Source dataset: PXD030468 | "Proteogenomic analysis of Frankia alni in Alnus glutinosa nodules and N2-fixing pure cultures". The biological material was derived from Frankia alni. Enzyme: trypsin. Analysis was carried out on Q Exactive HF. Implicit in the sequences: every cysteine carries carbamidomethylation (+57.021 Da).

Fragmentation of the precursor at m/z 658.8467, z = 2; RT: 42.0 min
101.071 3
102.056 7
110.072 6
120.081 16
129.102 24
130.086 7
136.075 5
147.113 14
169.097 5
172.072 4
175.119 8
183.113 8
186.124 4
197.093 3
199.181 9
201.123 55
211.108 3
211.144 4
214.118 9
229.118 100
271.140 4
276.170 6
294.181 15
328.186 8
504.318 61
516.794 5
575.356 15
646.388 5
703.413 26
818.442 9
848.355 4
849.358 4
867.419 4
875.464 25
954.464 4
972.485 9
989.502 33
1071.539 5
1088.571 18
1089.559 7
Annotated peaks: 147.11 y1 | 294.18 y2 | 504.32 y4 | 575.36 y5 | 646.39 y6 | 703.41 y7 | 818.44 y8 | 875.46 y9 | 989.50 y10 | 1088.57 y11 | 229.12 b2 | 328.19 b3 | 129.10 y1-18 | 130.09 y1-17 | 276.17 y2-18 | 972.49 y10-17 | 1071.54 y11-17 | 211.11 b2-18 | 201.12 a2 | 169.10 int. AP | 172.07 int. NG | 186.12 int. VN-28 | 211.14 int. PL | 214.12 int. VN | 271.14 int. VNG | 102.06 imm. E | 120.08 imm. F
ID: VEVNGDGAAPLFK
Estimated confidence: very high, 99%
Monoisotopic mass: 1315.6772 Da
Mass error: +1.2 ppm
Bonds covered: 10 of 12
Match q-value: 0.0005
From protein: Glutathione peroxidase (btuE, Q0RPU4)
Location: 95-107
Species: Frankia alni
Precursor neutral mass: 1315.679 Da